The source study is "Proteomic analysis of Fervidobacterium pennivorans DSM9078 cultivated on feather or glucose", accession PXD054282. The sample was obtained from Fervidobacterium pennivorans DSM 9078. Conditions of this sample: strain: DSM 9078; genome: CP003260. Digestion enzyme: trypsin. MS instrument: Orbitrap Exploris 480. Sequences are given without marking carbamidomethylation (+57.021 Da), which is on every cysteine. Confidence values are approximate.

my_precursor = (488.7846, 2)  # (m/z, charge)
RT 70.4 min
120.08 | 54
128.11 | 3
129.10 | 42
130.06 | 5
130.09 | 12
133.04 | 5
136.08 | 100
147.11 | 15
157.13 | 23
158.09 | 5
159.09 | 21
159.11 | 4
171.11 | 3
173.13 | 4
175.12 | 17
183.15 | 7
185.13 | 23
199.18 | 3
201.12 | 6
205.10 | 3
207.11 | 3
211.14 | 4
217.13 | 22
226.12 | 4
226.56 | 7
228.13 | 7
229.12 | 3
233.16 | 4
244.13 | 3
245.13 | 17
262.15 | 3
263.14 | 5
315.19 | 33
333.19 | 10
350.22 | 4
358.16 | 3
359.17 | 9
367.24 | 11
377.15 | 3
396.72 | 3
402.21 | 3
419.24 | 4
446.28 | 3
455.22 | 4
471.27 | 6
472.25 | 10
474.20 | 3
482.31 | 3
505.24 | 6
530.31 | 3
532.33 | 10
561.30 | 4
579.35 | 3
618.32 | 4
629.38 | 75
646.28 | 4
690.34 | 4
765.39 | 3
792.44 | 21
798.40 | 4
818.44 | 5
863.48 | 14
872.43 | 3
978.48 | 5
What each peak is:
136.08: immonium Y
629.38: y_5
120.08: immonium F
315.19: y_5++
157.13: a_2
185.13: b_2
792.44: y_6
863.48: y_7
367.24: internal-PIR
532.33: y_4
183.15: internal-PI-CO
263.14: y_2
211.14: internal-PI
419.24: y_3
402.21: y_3-NH3
530.31: internal-YPIR
396.72: y_6++
Peptide call: LAYPIRPF
Certainty: 99%
Formula: C49H73N11O10
Calculated mass: 975.5542 Da
Error: +0.5 ppm
Matched intensity: 55%
Bonds covered: 6 of 7
From protein: Uncharacterized protein (Ferpe_0449, H9UAP6)
Location: 186-193
Protein's organism: Fervidobacterium pennivorans
Neutral mass: 975.555 Da
Peptide ends: one end was not made by the enzyme